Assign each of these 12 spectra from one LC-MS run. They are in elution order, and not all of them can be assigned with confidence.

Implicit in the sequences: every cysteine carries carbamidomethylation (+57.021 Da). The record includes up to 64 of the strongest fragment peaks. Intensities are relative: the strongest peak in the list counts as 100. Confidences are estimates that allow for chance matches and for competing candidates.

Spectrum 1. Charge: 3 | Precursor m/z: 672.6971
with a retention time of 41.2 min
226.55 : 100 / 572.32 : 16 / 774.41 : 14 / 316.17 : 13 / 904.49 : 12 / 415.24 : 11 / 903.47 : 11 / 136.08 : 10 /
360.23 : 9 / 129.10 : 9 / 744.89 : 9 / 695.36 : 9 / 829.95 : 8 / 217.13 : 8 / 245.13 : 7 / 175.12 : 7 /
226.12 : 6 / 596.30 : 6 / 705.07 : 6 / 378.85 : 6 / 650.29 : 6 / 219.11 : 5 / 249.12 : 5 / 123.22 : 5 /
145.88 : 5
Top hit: IPFAVVGSDKEVTTPDGRK
Posterior probability: 90%
Mods: none
Protein match: Septin-type G domain-containing protein (FOMPIDRAFT_1022136, S8FS06)
Position in protein: 266-284
Precursor neutral mass: 2015.069 Da
Identified fragments:
226.55 : 100 = ? / 572.32 : 16 = y(5) / 774.41 : 14 = y(7) / 316.17 : 13 = int PFA / 904.49 : 12 = ? / 415.24 : 11 = int PFAV / 903.47 : 11 = y(17)²⁺ / 136.08 : 10 = ? /
360.23 : 9 = y(3) / 129.10 : 9 = y(1)-H2O / 744.89 : 9 = y(14)²⁺ / 695.36 : 9 = y(13)²⁺ / 829.95 : 8 = y(16)²⁺ / 217.13 : 8 = ? / 245.13 : 7 = ? / 175.12 : 7 = ? /
226.12 : 6 = ? / 596.30 : 6 = ? / 705.07 : 6 = ? / 378.85 : 6 = ? / 650.29 : 6 = ? / 219.11 : 5 = ? / 249.12 : 5 = ? / 123.22 : 5 = ? /
145.88 : 5 = ?

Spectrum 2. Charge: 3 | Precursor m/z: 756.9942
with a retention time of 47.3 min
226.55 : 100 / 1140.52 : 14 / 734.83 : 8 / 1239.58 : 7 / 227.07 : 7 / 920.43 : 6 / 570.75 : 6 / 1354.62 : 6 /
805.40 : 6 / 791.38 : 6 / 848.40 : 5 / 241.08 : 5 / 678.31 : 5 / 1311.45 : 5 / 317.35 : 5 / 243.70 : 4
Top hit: EDEEANLNDVGYDDIGGCRK
Posterior probability: 90%
Mods: only the fixed ones
Precursor neutral mass: 2267.961 Da
Identified fragments:
226.55 : 100 = ? / 1140.52 : 14 = y(10) / 734.83 : 8 = y(13)²⁺ / 1239.58 : 7 = y(11) / 227.07 : 7 = b(2)-H2O / 920.43 : 6 = y(8) / 570.75 : 6 = y(10)²⁺ / 1354.62 : 6 = y(12) /
805.40 : 6 = y(7) / 791.38 : 6 = y(14)²⁺ / 848.40 : 5 = y(15)²⁺ / 241.08 : 5 = ? / 678.31 : 5 = ? / 1311.45 : 5 = ? / 317.35 : 5 = ? / 243.70 : 4 = ?

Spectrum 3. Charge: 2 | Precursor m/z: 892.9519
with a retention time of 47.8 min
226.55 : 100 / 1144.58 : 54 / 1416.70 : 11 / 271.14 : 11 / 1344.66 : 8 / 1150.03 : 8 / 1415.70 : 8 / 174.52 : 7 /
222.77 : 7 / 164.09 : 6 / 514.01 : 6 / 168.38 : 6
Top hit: AAQVAAEPGEQIATICR
Posterior probability: 90%
Mods: only the fixed ones
Protein match: Peroxisomal biogenesis factor 11 (FOMPIDRAFT_1027978, S8FSM3)
Position in protein: 86-102
Precursor neutral mass: 1783.889 Da
Identified fragments:
226.55 : 100 = ? / 1144.58 : 54 = y(10) / 1416.70 : 11 = y(13)+i / 271.14 : 11 = b(3) / 1344.66 : 8 = y(12) / 1150.03 : 8 = ? / 1415.70 : 8 = y(13) / 174.52 : 7 = ? /
222.77 : 7 = ? / 164.09 : 6 = ? / 514.01 : 6 = ? / 168.38 : 6 = ?

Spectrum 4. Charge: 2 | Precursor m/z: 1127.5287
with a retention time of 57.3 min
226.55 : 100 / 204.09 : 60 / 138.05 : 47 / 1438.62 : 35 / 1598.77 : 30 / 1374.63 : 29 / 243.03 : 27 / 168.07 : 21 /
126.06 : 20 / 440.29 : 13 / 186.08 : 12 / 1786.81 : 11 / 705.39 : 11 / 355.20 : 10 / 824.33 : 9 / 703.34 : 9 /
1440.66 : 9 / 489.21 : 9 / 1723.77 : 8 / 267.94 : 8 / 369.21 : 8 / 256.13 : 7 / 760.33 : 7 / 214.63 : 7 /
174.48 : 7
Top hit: IPSAVGYQPTLSTDM[Oxidation]GGMQER
Posterior probability: 35%
Lower-ranked matches: IPSAVGYQPTLSTDMGGM[Oxidation]QER, probability 20%
Precursor neutral mass: 2253.043 Da
Identified fragments (best match):
226.55 : 100 = ? / 204.09 : 60 = ? / 138.05 : 47 = ? / 1438.62 : 35 = y(13) / 1598.77 : 30 = ? / 1374.63 : 29 = y(13)-CH4SO / 243.03 : 27 = ? / 168.07 : 21 = ? /
126.06 : 20 = ? / 440.29 : 13 = ? / 186.08 : 12 = ? / 1786.81 : 11 = y(16) / 705.39 : 11 = ? / 355.20 : 10 = ? / 824.33 : 9 = y(7) / 703.34 : 9 = ? /
1440.66 : 9 = ? / 489.21 : 9 = ? / 1723.77 : 8 = ? / 267.94 : 8 = ? / 369.21 : 8 = b(4) / 256.13 : 7 = ? / 760.33 : 7 = ? / 214.63 : 7 = ? /
174.48 : 7 = ?

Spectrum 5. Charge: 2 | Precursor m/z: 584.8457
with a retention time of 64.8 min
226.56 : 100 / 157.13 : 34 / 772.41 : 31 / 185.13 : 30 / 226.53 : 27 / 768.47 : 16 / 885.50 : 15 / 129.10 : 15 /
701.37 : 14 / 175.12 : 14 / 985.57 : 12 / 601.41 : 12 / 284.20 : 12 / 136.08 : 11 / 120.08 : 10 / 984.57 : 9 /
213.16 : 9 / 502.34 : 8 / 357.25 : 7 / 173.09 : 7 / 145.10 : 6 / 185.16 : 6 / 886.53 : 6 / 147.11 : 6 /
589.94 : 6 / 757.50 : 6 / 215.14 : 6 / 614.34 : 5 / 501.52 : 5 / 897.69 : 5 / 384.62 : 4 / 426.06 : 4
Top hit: AIVIASPGWVR
Posterior probability: 99%
Mods: none
Precursor neutral mass: 1167.677 Da
Identified fragments:
226.56 : 100 = ? / 157.13 : 34 = a(2) / 772.41 : 31 = y(7) / 185.13 : 30 = b(2) / 226.53 : 27 = ? / 768.47 : 16 = ? / 885.50 : 15 = y(8) / 129.10 : 15 = ? /
701.37 : 14 = y(6) / 175.12 : 14 = y(1) / 985.57 : 12 = ? / 601.41 : 12 = ? / 284.20 : 12 = b(3) / 136.08 : 11 = ? / 120.08 : 10 = ? / 984.57 : 9 = y(9) /
213.16 : 9 = ? / 502.34 : 8 = ? / 357.25 : 7 = ? / 173.09 : 7 = ? / 145.10 : 6 = ? / 185.16 : 6 = ? / 886.53 : 6 = ? / 147.11 : 6 = ? /
589.94 : 6 = ? / 757.50 : 6 = ? / 215.14 : 6 = ? / 614.34 : 5 = y(5) / 501.52 : 5 = ? / 897.69 : 5 = ? / 384.62 : 4 = ? / 426.06 : 4 = ?

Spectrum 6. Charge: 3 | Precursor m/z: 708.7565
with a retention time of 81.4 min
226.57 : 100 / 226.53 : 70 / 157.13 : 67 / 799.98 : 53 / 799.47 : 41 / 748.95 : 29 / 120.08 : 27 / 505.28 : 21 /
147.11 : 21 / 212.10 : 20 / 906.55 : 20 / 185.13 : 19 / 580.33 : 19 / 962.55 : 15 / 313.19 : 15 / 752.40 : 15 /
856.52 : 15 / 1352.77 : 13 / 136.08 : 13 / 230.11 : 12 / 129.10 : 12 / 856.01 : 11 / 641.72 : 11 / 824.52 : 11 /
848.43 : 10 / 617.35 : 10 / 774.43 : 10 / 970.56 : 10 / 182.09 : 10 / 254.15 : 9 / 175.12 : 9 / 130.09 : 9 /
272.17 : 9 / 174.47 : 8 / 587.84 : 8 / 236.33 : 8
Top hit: AIQTLTGALFQRPPLISAVK
Posterior probability: 90%
Mods: none
Precursor neutral mass: 2123.248 Da
Identified fragments:
226.57 : 100 = ? / 226.53 : 70 = ? / 157.13 : 67 = a(2) / 799.98 : 53 = y(15)²⁺+i / 799.47 : 41 = y(15)²⁺ / 748.95 : 29 = y(14)²⁺ / 120.08 : 27 = immonium F / 505.28 : 21 = ? /
147.11 : 21 = y(1) / 212.10 : 20 = int TGA-H2O / 906.55 : 20 = y(17)²⁺ / 185.13 : 19 = b(2) / 580.33 : 19 = ? / 962.55 : 15 = ? / 313.19 : 15 = b(3) / 752.40 : 15 = ? /
856.52 : 15 = y(16)²⁺+i / 1352.77 : 13 = ? / 136.08 : 13 = ? / 230.11 : 12 = int TGA / 129.10 : 12 = y(1)-H2O / 856.01 : 11 = y(16)²⁺ / 641.72 : 11 = ? / 824.52 : 11 = y(8) /
848.43 : 10 = ? / 617.35 : 10 = ? / 774.43 : 10 = ? / 970.56 : 10 = y(18)²⁺ / 182.09 : 10 = ? / 254.15 : 9 = ? / 175.12 : 9 = ? / 130.09 : 9 = y(1)-NH3 /
272.17 : 9 = ? / 174.47 : 8 = ? / 587.84 : 8 = ? / 236.33 : 8 = ?

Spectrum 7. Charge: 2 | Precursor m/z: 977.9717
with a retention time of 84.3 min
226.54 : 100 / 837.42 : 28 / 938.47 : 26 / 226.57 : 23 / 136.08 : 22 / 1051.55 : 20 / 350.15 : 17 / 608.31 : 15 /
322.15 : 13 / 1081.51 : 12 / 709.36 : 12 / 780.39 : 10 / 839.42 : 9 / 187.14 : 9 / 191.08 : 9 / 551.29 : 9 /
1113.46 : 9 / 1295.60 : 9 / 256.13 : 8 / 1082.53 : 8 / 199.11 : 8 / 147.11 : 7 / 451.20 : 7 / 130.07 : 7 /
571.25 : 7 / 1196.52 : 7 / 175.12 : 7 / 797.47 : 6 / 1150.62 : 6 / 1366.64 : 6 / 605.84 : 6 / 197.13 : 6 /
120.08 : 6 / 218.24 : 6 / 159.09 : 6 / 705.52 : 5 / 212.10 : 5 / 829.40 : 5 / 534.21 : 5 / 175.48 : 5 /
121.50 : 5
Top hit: GPTLYQVDPSGSYWAWK
Posterior probability: 90%
Mods: none
Protein match: Proteasome subunit alpha type (FOMPIDRAFT_1025584, S8F268)
Position in protein: 147-163
Precursor neutral mass: 1953.929 Da
Identified fragments:
226.54 : 100 = ? / 837.42 : 28 = ? / 938.47 : 26 = ? / 226.57 : 23 = ? / 136.08 : 22 = immonium Y / 1051.55 : 20 = ? / 350.15 : 17 = ? / 608.31 : 15 = ? /
322.15 : 13 = ? / 1081.51 : 12 = y(9) / 709.36 : 12 = ? / 780.39 : 10 = ? / 839.42 : 9 = ? / 187.14 : 9 = ? / 191.08 : 9 = ? / 551.29 : 9 = ? /
1113.46 : 9 = ? / 1295.60 : 9 = y(11) / 256.13 : 8 = b(3) / 1082.53 : 8 = ? / 199.11 : 8 = ? / 147.11 : 7 = y(1) / 451.20 : 7 = ? / 130.07 : 7 = ? /
571.25 : 7 = ? / 1196.52 : 7 = y(10) / 175.12 : 7 = ? / 797.47 : 6 = ? / 1150.62 : 6 = ? / 1366.64 : 6 = ? / 605.84 : 6 = ? / 197.13 : 6 = ? /
120.08 : 6 = ? / 218.24 : 6 = ? / 159.09 : 6 = immonium W / 705.52 : 5 = ? / 212.10 : 5 = ? / 829.40 : 5 = ? / 534.21 : 5 = ? / 175.48 : 5 = ? /
121.50 : 5 = ?

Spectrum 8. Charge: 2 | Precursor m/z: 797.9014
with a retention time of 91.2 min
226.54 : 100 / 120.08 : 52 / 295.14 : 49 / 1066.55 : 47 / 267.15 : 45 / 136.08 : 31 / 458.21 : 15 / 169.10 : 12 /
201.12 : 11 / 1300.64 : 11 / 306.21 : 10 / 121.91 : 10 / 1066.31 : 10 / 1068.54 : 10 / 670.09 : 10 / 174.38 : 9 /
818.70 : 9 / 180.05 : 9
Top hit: FFYAPAFDIYGGVK
Posterior probability: 60%
Precursor neutral mass: 1593.788 Da
Identified fragments:
226.54 : 100 = ? / 120.08 : 52 = immonium F / 295.14 : 49 = b(2) / 1066.55 : 47 = y(10) / 267.15 : 45 = a(2) / 136.08 : 31 = immonium Y / 458.21 : 15 = b(3) / 169.10 : 12 = int AP /
201.12 : 11 = ? / 1300.64 : 11 = y(12) / 306.21 : 10 = ? / 121.91 : 10 = ? / 1066.31 : 10 = ? / 1068.54 : 10 = ? / 670.09 : 10 = ? / 174.38 : 9 = ? /
818.70 : 9 = ? / 180.05 : 9 = ?

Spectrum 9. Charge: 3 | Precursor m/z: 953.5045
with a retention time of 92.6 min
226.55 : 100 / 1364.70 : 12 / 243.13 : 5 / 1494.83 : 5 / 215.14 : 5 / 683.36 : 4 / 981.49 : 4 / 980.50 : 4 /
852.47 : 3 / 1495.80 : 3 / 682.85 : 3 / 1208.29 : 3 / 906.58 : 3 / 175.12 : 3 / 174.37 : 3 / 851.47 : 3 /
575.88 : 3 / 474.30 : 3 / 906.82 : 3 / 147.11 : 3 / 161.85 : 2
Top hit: ELVDTPIRVTEIQPGMVETEFSIVR
Posterior probability: 90%
Mods: none
Protein match: NAD-binding protein (FOMPIDRAFT_158881, S8ELN7)
Position in protein: 215-239
Precursor neutral mass: 2857.492 Da
Identified fragments:
226.55 : 100 = ? / 1364.70 : 12 = y(12) / 243.13 : 5 = b(2) / 1494.83 : 5 = b(13) / 215.14 : 5 = a(2) / 683.36 : 4 = ? / 981.49 : 4 = y(8)+i / 980.50 : 4 = y(8) /
852.47 : 3 = ? / 1495.80 : 3 = ? / 682.85 : 3 = y(12)²⁺ / 1208.29 : 3 = ? / 906.58 : 3 = ? / 175.12 : 3 = y(1) / 174.37 : 3 = ? / 851.47 : 3 = y(7) /
575.88 : 3 = ? / 474.30 : 3 = y(4) / 906.82 : 3 = ? / 147.11 : 3 = ? / 161.85 : 2 = ?

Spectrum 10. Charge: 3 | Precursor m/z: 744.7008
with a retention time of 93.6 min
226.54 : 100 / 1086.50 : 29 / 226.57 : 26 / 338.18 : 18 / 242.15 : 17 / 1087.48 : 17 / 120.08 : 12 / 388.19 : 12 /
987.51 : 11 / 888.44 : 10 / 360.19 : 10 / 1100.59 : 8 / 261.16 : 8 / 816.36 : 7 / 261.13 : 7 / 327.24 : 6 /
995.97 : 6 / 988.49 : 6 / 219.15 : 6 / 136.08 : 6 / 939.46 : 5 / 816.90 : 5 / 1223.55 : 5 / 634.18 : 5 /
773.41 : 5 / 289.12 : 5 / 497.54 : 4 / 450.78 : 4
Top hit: AGLLFVFNFHPTNSFSDYR
Posterior probability: 90%
Mods: none
Protein match: 1,4-alpha-glucan-branching enzyme (FOMPIDRAFT_61895, S8F0M0)
Position in protein: 602-620
Precursor neutral mass: 2231.081 Da
Identified fragments:
226.54 : 100 = ? / 1086.50 : 29 = y(9) / 226.57 : 26 = ? / 338.18 : 18 = y(2) / 242.15 : 17 = b(3) / 1087.48 : 17 = ? / 120.08 : 12 = immonium F / 388.19 : 12 = ? /
987.51 : 11 = ? / 888.44 : 10 = ? / 360.19 : 10 = ? / 1100.59 : 8 = ? / 261.16 : 8 = ? / 816.36 : 7 = y(13)²⁺ / 261.13 : 7 = ? / 327.24 : 6 = ? /
995.97 : 6 = y(16)²⁺ / 988.49 : 6 = ? / 219.15 : 6 = ? / 136.08 : 6 = immonium Y / 939.46 : 5 = b(17)-NH3²⁺ / 816.90 : 5 = ? / 1223.55 : 5 = y(10) / 634.18 : 5 = ? /
773.41 : 5 = b(14)²⁺ / 289.12 : 5 = ? / 497.54 : 4 = ? / 450.78 : 4 = ?

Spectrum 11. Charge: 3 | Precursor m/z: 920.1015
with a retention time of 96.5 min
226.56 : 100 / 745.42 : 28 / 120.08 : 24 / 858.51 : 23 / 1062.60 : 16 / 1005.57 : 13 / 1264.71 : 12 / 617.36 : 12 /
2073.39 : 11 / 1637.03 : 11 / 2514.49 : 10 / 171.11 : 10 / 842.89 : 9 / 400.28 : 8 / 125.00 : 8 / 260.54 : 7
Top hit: QSSMDELGGFEPTDTTGFIQIESIR
Posterior probability: 90%
Mods: none
Protein match: Argininosuccinate synthase (FOMPIDRAFT_1023530, S8E7H7)
Position in protein: 376-400
Precursor neutral mass: 2757.283 Da
Identified fragments:
226.56 : 100 = ? / 745.42 : 28 = y(6) / 120.08 : 24 = immonium F / 858.51 : 23 = y(7) / 1062.60 : 16 = y(9) / 1005.57 : 13 = y(8) / 1264.71 : 12 = y(11) / 617.36 : 12 = y(5) /
2073.39 : 11 = ? / 1637.03 : 11 = ? / 2514.49 : 10 = ? / 171.11 : 10 = int LG / 842.89 : 9 = ? / 400.28 : 8 = ? / 125.00 : 8 = ? / 260.54 : 7 = ?

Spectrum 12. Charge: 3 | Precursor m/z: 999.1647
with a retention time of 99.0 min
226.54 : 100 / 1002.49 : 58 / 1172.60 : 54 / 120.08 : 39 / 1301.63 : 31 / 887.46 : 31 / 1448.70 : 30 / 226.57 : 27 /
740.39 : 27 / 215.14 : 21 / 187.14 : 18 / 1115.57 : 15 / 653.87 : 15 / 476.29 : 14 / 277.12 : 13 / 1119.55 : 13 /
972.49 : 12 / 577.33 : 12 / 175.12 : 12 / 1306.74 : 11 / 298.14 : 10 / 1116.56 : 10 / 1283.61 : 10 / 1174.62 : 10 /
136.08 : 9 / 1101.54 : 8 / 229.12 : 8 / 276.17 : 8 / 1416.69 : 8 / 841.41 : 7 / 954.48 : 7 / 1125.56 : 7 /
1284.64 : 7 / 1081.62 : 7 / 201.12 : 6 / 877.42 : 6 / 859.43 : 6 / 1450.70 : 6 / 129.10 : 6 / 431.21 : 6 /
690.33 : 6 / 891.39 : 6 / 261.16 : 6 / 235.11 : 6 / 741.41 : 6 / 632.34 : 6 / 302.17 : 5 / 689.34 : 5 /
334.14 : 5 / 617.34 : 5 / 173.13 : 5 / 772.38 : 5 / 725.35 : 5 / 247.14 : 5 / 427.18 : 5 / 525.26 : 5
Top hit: TLSSATQTSIEIDSLFEGIDFYTSLTR
Posterior probability: 99%
Mods: none
Protein match: Transcriptional coregulator SSA1 (FOMPIDRAFT_1021155, S8ET35)
Position in protein: 272-298
Precursor neutral mass: 2994.472 Da
Identified fragments:
226.54 : 100 = ? / 1002.49 : 58 = y(8) / 1172.60 : 54 = y(10) / 120.08 : 39 = immonium F / 1301.63 : 31 = y(11) / 887.46 : 31 = y(7) / 1448.70 : 30 = y(12) / 226.57 : 27 = ? /
740.39 : 27 = y(6) / 215.14 : 21 = b(2) / 187.14 : 18 = a(2) / 1115.57 : 15 = y(9) / 653.87 : 15 = ? / 476.29 : 14 = y(4) / 277.12 : 13 = int FE / 1119.55 : 13 = b(11) /
972.49 : 12 = b(10)-H2O / 577.33 : 12 = y(5) / 175.12 : 12 = y(1) / 1306.74 : 11 = ? / 298.14 : 10 = ? / 1116.56 : 10 = ? / 1283.61 : 10 = y(11)-H2O / 1174.62 : 10 = ? /
136.08 : 9 = immonium Y / 1101.54 : 8 = b(11)-H2O / 229.12 : 8 = int ID / 276.17 : 8 = y(2) / 1416.69 : 8 = b(14)-H2O / 841.41 : 7 = ? / 954.48 : 7 = ? / 1125.56 : 7 = ? /
1284.64 : 7 = ? / 1081.62 : 7 = ? / 201.12 : 6 = int LS / 877.42 : 6 = b(9) / 859.43 : 6 = b(9)-H2O / 1450.70 : 6 = ? / 129.10 : 6 = ? / 431.21 : 6 = ? /
690.33 : 6 = ? / 891.39 : 6 = ? / 261.16 : 6 = int LF / 235.11 : 6 = ? / 741.41 : 6 = ? / 632.34 : 6 = ? / 302.17 : 5 = b(3) / 689.34 : 5 = b(7) /
334.14 : 5 = int FEG / 617.34 : 5 = ? / 173.13 : 5 = int LS-CO / 772.38 : 5 = b(8)-H2O / 725.35 : 5 = ? / 247.14 : 5 = ? / 427.18 : 5 = ? / 525.26 : 5 = ?

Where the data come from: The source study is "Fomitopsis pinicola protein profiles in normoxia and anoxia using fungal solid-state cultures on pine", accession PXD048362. Sample organism: Fomitopsis pinicola. Proteins were cut into peptides with trypsin. Instrument: Orbitrap Exploris 480.